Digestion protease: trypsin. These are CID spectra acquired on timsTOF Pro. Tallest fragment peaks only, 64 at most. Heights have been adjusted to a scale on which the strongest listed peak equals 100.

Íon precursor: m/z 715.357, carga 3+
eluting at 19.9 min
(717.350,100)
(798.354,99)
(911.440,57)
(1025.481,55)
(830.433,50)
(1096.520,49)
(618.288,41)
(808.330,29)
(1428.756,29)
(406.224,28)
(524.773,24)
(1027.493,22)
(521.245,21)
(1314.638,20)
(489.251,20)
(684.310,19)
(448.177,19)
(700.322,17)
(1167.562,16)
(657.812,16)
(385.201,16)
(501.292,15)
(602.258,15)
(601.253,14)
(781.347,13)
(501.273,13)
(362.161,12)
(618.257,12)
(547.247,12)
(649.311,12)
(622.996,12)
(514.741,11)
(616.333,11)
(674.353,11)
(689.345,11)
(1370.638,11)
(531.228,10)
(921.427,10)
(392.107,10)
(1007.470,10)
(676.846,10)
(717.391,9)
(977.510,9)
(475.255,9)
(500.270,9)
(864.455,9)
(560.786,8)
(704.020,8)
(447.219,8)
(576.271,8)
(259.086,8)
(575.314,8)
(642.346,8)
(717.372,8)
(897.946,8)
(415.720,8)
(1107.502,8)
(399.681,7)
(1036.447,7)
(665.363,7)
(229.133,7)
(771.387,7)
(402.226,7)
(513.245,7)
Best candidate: NAFDVAVIFAANINYDTGTK
Probability: 99%
Mods: none
Calculated mass: 2143.0586 Da
Matched intensity: 60%
Bonds covered: 13 of 19
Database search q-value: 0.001
Observed mass: 2143.049 Da
Peptide ends: one end was not made by the enzyme
Identified fragments: 399.68 -> y7^2, 406.22 -> y4, 447.22 -> y8-H2O^2, 448.18 -> b4, 513.25 -> y9^2, 521.25 -> y5, 547.25 -> b5, 601.25 -> b6-NH3, 618.29 -> b6, 649.31 -> y12-NH3^2, 657.81 -> y12^2, 684.31 -> y6, 700.32 -> b7-NH3, 717.35 -> b7, 798.35 -> y7, 830.43 -> b8, 897.95 -> y17-NH3^2, 911.44 -> y8, 977.51 -> b9, 1007.47 -> y9-H2O, 1025.48 -> y9, 1096.52 -> y10, 1167.56 -> y11, 1314.64 -> y12